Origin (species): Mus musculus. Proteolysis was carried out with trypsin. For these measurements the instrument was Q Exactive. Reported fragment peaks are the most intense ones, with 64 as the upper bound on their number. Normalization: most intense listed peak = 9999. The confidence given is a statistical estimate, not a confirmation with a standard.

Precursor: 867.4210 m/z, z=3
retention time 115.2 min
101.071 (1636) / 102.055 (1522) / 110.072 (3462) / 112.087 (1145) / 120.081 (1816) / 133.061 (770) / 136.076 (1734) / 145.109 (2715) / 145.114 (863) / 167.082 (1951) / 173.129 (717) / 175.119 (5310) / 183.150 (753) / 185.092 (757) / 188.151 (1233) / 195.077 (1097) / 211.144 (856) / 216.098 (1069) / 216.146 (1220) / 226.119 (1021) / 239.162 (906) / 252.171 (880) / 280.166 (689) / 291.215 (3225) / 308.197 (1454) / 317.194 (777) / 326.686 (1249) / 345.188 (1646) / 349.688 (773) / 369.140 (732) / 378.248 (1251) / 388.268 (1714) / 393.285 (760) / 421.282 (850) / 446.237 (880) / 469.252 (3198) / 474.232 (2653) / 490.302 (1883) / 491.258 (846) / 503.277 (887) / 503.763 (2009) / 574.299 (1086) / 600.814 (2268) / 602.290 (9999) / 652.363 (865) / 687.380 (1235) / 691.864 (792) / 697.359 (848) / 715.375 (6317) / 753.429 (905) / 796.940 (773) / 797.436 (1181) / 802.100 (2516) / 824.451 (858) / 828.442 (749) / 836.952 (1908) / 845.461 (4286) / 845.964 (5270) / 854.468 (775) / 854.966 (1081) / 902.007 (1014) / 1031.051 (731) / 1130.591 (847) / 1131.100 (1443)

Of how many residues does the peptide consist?
It contains 21 residues.

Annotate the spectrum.
immonium Q at 101.071, immonium E at 102.055, immonium H at 110.072, immonium R-NH3 at 112.087, whole tag at 145.109, internal PS-H2O at 167.082, y(1) at 175.119, internal LP-CO at 183.150, internal PS at 185.092, a(1) at 188.151, internal LP at 211.144, b(1) at 216.146, internal LPP at 308.197, a(2) at 317.194, y(5) 2+ at 326.686, b(2) at 345.188, internal LPPL at 421.282, a(3) at 446.237, y(8) 2+ at 469.252, b(3) at 474.232, y(9)-H3PO4 2+ at 503.763, a(4) at 574.299, y(11)-H3PO4 2+ at 600.814, b(4) at 602.290, y(5) at 652.363, a(5) at 687.380, b(5)-H2O at 697.359, b(5) at 715.375

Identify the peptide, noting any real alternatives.
[+144.1021]-AEEQLPPLLS[+79.9663]PPS[+79.9663]PSTPHSRR (probable, 95%)

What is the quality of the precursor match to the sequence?
The computed m/z is 867.4179; the error is therefore +3.6 ppm.

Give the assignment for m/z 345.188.
You are looking at b(2) at m/z 345.188, which corresponds to the first 2 residues (AE), charge 1+.